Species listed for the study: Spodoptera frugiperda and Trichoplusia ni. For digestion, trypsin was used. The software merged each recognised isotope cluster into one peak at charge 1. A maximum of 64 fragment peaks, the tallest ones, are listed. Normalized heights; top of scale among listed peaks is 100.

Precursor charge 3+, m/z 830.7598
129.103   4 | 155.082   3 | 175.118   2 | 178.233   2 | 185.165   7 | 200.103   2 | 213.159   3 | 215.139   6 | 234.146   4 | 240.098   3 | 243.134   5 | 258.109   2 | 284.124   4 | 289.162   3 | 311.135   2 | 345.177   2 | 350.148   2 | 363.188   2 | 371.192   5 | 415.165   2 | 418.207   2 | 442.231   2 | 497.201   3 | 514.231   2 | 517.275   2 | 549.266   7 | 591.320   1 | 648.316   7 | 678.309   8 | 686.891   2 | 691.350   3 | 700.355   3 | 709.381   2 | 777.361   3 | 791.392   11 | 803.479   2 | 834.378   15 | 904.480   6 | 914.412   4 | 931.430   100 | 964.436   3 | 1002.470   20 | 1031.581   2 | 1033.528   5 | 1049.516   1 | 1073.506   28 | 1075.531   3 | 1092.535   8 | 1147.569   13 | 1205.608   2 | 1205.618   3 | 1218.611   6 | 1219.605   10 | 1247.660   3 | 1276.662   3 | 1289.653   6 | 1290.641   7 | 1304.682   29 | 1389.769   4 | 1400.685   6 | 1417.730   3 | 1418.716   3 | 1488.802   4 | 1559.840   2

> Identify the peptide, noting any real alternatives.
VIKPHDILDTDGIAAPGEMVENR (prob. 99%)

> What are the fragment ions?
155.082 -> PG internal; 175.118 -> y1; 185.165 -> a2; 213.159 -> b2; 284.124 -> PGE internal; 289.162 -> y2; 350.148 -> PHD internal; 415.165 -> PGEM internal; 418.207 -> y3; 514.231 -> PGEMV internal; 517.275 -> y4; 648.316 -> y5; 709.381 -> b13 2+; 777.361 -> y6; 803.479 -> b7; 834.378 -> y7; 914.412 -> y8-NH3; 931.430 -> y8; 1002.470 -> y9; 1031.581 -> b9; 1073.506 -> y10; 1075.531 -> y20 2+; 1092.535 -> b21-H2O 2+; 1247.660 -> b11; 1304.682 -> b12; 1488.802 -> b14; 1559.840 -> b15